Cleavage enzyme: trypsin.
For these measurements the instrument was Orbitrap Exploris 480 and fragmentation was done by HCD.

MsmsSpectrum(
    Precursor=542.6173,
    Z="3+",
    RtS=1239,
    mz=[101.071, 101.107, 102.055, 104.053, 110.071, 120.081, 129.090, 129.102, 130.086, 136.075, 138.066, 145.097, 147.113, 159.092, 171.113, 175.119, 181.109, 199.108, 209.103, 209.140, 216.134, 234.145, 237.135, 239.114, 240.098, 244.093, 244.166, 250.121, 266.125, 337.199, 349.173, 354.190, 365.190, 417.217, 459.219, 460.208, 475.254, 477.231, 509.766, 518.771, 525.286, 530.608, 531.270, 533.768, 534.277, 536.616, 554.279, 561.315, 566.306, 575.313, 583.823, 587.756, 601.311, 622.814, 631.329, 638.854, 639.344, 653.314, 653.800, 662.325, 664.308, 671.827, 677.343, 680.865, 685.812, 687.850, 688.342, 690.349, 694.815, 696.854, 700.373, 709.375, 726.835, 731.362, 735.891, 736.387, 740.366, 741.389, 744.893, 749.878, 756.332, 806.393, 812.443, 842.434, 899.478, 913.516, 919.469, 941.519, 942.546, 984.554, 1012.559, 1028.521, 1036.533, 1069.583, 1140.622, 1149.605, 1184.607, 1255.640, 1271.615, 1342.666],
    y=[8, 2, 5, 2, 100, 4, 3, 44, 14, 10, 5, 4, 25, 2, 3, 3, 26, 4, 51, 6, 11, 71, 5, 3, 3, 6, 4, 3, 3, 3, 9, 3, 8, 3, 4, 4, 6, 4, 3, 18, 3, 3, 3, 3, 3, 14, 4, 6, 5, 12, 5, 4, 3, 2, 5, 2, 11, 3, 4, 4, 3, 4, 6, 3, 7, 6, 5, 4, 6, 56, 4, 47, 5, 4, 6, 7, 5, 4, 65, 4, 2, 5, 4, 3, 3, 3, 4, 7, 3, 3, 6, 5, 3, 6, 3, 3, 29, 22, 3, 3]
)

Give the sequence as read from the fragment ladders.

The 3+ precursor at m/z 542.6173 corresponds to a neutral mass of 1624.830 Da.

y ions: C-terminus first, starting mass water plus a proton (19.018):
y1 147.113: +128.095 = K
y2 234.145: +87.032 = S
y3 349.173: +115.028 = D
y4 477.231: +128.058 = Q
y6 677.343: +200.112 = a gap, perhaps L/I + S, or T + V
y7 806.393: +129.050 = E
y8 919.469: +113.076 = L/I
MH+ exceeds the last y ion by 706.37, corresponding to an open gap

Stepping through the b ions from the N-terminus, beginning from a proton (1.007):
b2 209.103: +208.096 = a gap, perhaps A + H
b3 266.125: +57.022 = G
b4 365.190: +99.065 = V
b 1036.533: +671.343 = an open gap
b 1149.605: +113.072 = L/I

Across the two ladders, b 365.190 to the complement of y 919.469: 342.19 = a gap, perhaps R + W
Across the two ladders, b 1036.533 to the complement of y 677.343: 87.03 = S

These singly charged ions give only part of the sequence: [208.096 Da]GV[342.19 Da]LESLQDSK. Leu and Ile weigh the same, so both are written L.

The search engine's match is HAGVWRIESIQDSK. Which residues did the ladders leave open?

- HA: calculated 208.096, observed 208.096
- WR: calculated 342.180, observed 342.19
The peptide's calculated mass is 1624.832 Da.

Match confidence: 99%
Annotation: 110.071 [H immonium]; 234.145 [y2]; 744.893 [y13++]; 696.854 [b12++]; 209.103 [b2]; 709.375 [y12++]; 129.102 [y1-H2O]; 181.109 [a2]; 147.113 [y1]; 518.771 [b9++]; 536.616 [precursor-H2O+++]; 130.086 [y1-NH3]; 575.313 [b10++]; 639.344 [b11++]; 216.134 [y2-H2O]; 349.173 [y3]; 101.071 [Q immonium]; 365.190 [b4]; 736.387 [y13-NH3++]; 475.254 [b8++]; 244.093 [int. QD]; 677.343 [y6]; 735.891 [y13-H2O++]; 687.850 [b12-H2O++]; 102.055 [E immonium]; 688.342 [b12-NH3++]; 740.366 [b13++]; 566.306 [b10-H2O++]; 631.329 [y10++]; 806.393 [y7]; 700.373 [y12-H2O++]; 477.231 [y4]; 919.469 [y8]; 731.362 [b13-H2O++]; 690.349 [b6-NH3]; 460.208 [y4-NH3]; 459.219 [y4-H2O]; 509.766 [b9-H2O++]; 1036.533 [b9]; 680.865 [y11++]; 1149.605 [b10]; 266.125 [b3]; 337.199 [a4]; 354.190 [b6++]; 622.814 [y10-NH3++]; 101.107 [K immonium]; 159.092 [W immonium]